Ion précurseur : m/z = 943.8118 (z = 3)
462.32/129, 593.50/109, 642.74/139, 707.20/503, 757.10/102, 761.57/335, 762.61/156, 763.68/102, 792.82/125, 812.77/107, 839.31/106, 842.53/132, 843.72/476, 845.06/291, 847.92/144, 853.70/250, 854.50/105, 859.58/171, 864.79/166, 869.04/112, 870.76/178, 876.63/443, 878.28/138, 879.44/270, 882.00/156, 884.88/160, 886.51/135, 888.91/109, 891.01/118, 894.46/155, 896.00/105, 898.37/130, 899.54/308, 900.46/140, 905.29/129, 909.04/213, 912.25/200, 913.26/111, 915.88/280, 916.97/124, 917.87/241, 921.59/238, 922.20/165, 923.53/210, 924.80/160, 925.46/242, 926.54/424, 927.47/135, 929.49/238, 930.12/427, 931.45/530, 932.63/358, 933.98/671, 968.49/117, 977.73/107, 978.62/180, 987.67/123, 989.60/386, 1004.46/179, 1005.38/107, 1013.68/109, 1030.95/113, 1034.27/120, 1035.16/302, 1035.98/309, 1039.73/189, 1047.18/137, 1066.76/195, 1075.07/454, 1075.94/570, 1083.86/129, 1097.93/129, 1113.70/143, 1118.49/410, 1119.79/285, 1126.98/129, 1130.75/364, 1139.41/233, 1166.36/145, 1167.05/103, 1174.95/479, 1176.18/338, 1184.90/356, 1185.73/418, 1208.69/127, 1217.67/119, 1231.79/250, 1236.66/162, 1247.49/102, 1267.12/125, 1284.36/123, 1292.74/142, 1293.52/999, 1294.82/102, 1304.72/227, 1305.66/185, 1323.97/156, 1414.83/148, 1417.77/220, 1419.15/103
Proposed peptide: ALLALAKGDRC(+57.02)QDLSVNQDLADTDAR
Estimated confidence: 99%
Modifications: carbamidomethylation on C11
Precursor mass error: +1.7 ppm
Explained intensity: 24%
Backbone bonds with an ion: 13 of 25
Source protein: Annexin A1 (Anxa1, P10107)
Organism: Mus musculus
Measured neutral mass: 2828.414 Da
Interpreted peaks: b13++ 707.20; y21++ 1174.95; y19++ 1075.07; y8 876.63; y10 1118.49; b22++ 1184.90; y7 761.57; b19++ 1035.16; b9 853.70; y20++ 1139.41; y12 1304.72; y13 1417.77; y12 M+1 1305.66; y9 1004.46; y7 M+1 762.61; b24++ 1292.74; y4 462.32; y11 1217.67; b18++ 977.73; y9 M+1 1005.38

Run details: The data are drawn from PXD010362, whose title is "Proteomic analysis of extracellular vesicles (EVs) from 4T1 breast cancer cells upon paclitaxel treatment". Derived from Mus musculus. Sample details: strain: 4T1; material: extracellular vesicles; treatment: paclitaxel; time: 72 h; medium: EV-depleted medium with 5% FBS. The spectra were recorded on LTQ Orbitrap Elite. Fragment tolerance: 0.5 m/z.